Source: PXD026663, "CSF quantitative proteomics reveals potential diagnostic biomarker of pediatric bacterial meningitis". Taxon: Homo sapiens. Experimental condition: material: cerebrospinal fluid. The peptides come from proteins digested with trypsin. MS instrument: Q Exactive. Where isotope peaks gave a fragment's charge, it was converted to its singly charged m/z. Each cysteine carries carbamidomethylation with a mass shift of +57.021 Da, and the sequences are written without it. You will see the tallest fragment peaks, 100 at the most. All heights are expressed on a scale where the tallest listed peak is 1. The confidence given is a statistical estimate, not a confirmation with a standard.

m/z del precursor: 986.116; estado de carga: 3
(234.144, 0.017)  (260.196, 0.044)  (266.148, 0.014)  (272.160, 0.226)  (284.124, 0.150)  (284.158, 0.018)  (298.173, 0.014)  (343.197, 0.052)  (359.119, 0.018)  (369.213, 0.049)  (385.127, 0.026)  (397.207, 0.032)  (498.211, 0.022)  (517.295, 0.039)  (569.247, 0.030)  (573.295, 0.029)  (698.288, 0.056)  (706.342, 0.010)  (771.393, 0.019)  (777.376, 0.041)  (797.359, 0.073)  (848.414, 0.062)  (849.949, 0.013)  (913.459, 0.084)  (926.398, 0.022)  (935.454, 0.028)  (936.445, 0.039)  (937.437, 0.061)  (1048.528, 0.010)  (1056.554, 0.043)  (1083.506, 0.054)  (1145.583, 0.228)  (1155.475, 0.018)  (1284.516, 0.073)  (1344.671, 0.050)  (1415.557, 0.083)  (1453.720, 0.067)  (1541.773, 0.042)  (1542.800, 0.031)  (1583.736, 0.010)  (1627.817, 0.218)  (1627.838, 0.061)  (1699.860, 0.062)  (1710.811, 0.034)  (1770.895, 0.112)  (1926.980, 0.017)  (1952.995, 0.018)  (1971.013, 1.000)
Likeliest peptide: SHCIAEVENDEMPADLPSLAAD(-18.01)FVESK [moderate]; or SHCIAEVENDEMPADLPSLAADFVE(-18.01)SK [very low]
The peaks do not settle the modification site.
Observed mass: 2955.326 Da
What each peak is under the best match: [(234.144, "y2"), (272.160, "internal SLA"), (284.124, "internal PAD"), (298.173, "internal LPS"), (343.197, "internal SLAA"), (359.119, "internal END"), (369.213, "internal PSLA"), (385.127, "b3"), (397.207, "internal PADL"), (498.211, "b4"), (569.247, "b5"), (573.295, "y11++"), (698.288, "b6"), (706.342, "y6"), (771.393, "y15++"), (777.376, "y7"), (797.359, "b7"), (848.414, "y8"), (926.398, "b8"), (1048.528, "y10"), (1145.583, "y11"), (1155.475, "b10"), (1284.516, "b11"), (1415.557, "b12"), (1541.773, "y15")]